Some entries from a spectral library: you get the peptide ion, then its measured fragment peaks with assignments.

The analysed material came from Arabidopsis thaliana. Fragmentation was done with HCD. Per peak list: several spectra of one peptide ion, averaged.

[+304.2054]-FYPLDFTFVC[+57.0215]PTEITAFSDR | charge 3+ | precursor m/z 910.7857
615.340 100 b(2)
452.277 73 b(1)
940.505 62 b(5)
360.099 44
703.425 39
604.351 33
587.346 33 a(2)
109.546 32
175.118 31 y(1)
1136.551 30 y(10)
326.171 29 int(PLD)
696.325 25 y(6)
809.411 22 y(7)
328.149 21 int(PTE)
698.383 20
183.724 20
825.492 19 b(4)
140.664 18
250.070 18
434.250 16
310.139 16 int(PTE-H2O)
171.179 15
562.656 15
171.112 15 int(PT-CO)
181.097 14 int(PT-H2O)
1296.591 14 y(11)
360.199 13
106.763 13
913.555 13
359.999 12
595.279 12 y(5)
424.286 11 a(1)
133.042 11 immonium C(cam)
109.512 11
1170.596 10 b(7)-H2O
183.760 10
109.414 10
140.689 10
136.075 10 immonium Y
938.447 10 y(8)
109.646 9
110.071 9
1279.599 9
109.447 9
556.265 9
166.866 9
1087.563 9 b(6)
1012.629 9
346.139 9
453.268 8
140.640 8
231.101 8
675.432 8
1913.849 8
1143.643 8
914.590 8
201.182 8
128.896 8
199.108 8 int(PT)
341.132 8
803.362 7
219.150 7
109.281 7
153.916 7
Confidence in the match: 0.99

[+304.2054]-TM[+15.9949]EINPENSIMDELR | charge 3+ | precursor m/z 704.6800
175.118 100 y(1)
682.335 74 b(3)
388.248 65
288.202 64 y(2)
417.243 58 y(3)
361.157 55
361.256 54
201.184 53
199.107 47
618.336 44 b(3)-CH4SO
227.102 41
909.458 40 b(5)
663.308 40 y(5)
109.468 37
977.467 37 y(8)
406.257 36 b(1)
158.092 35 y(1)-NH3
136.075 34
219.193 33
845.468 29 b(5)-CH4SO
268.145 29
102.055 28 immonium E
203.183 28
141.093 28
145.105 27
553.290 25 b(2)
863.426 24 y(7)
341.144 24 int(NPE)
362.231 24
197.128 23
404.276 23
143.100 21
171.040 21
221.192 20
654.341 20 a(3)
305.204 19
489.297 19 b(2)-CH4SO
590.340 19
110.071 18
300.666 18
271.176 17 y(2)-NH3
173.127 17
517.365 16
101.070 16
159.103 16
451.310 16
194.624 15
141.101 14
215.139 14
Confidence in the match: 0.99

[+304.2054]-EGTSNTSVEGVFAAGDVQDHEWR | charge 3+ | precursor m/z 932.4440
627.298 100 y(4)
361.198 61 y(2)
434.251 50 b(1)
963.464 42 b(7)-H2O
473.230 41
793.396 35 b(5)
175.118 31 y(1)
438.719 29
981.476 26 b(7)
592.318 24 b(3)
969.451 23 y(7)
679.351 22 b(4)
447.725 20
267.108 20 int(HE)
201.184 19
482.235 18
110.071 17 immonium H
491.272 15 b(2)
742.329 14 y(5)
286.140 14 int(VEG)
894.444 14 b(6)
876.432 14 b(6)-H2O
610.266 12 y(4)-NH3
191.116 12 int(FA-CO)
203.183 12
382.134 11 int(DHE)
574.310 11 b(3)-H2O
244.092 11 int(QD)
219.112 11 int(FA)
490.239 10 y(3)
171.077 9
Confidence in the match: 0.99